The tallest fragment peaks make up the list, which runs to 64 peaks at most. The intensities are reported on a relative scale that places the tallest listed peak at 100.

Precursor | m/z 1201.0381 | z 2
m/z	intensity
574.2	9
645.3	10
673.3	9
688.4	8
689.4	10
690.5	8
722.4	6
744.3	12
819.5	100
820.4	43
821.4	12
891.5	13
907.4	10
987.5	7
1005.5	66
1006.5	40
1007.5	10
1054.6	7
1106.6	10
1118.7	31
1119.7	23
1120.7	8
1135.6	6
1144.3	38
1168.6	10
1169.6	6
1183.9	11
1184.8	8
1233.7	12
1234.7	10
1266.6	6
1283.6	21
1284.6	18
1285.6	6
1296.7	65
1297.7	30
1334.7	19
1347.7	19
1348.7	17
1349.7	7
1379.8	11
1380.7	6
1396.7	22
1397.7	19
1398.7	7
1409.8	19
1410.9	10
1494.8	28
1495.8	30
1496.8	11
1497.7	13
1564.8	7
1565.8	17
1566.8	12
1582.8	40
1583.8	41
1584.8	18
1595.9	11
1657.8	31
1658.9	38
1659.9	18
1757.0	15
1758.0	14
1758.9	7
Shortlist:
#1 DKDGNDVYFNDIWPSMEEVK (0.90)
Molecular formula: C106H153N25O37S; Calculated mass: 2400.0580 Da; Error: +1.5 ppm; Explained intensity: 65%; Backbone bonds with an ion: 9 of 19; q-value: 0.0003; From protein: Aconitate hydratase (HNR31_003237, A0A7V9Z9G2); Order not fixed by the main ion series: D1-D6, S15-K20
Peak identities:
819.5  y7
1005.5  y8
820.4  y7 M+1
1583.8  b13 M+1
1582.8  b13
1006.5  y8 M+1
1658.9  y13 M+1
1657.8  y13
1118.7  y9
1495.8  y12 M+1
1494.8  y12
1119.7  y9 M+1
1396.7  b12
1283.6  b11
1397.7  b12 M+1
1347.7  y11
1284.6  b11 M+1
1565.8  b13-NH3
1348.7  y11 M+1
1757.0  y14
1758.0  y14 M+1
1233.7  y10
1566.8  b13-NH3 M+1
744.3  b7
645.3  b6
1234.7  y10 M+1
1168.6  b10
907.4  b8
1054.6  b9
1564.8  b13-H2O
987.5  y8-H2O
1266.6  b11-NH3
722.4  y6
1169.6  b10 M+1

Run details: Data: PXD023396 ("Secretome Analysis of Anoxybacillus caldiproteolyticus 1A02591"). Species: Thermaerobacillus caldiproteolyticus. The sample: strain: 1A02591; material: culture supernatant (secretome); medium: casein medium (0.3% casein, 0.2% yeast extract, artificial seawater, pH 7.5); time: 12 h growth at 55°C; extract: TCA/acetone precipitated proteins, trypsin digest; genome: JAEILW000000000. Cleavage enzyme: trypsin. MS2 spectra: CID, acquired on LTQ Orbitrap Elite. MS2 resolution: low (0.5 m/z tolerance).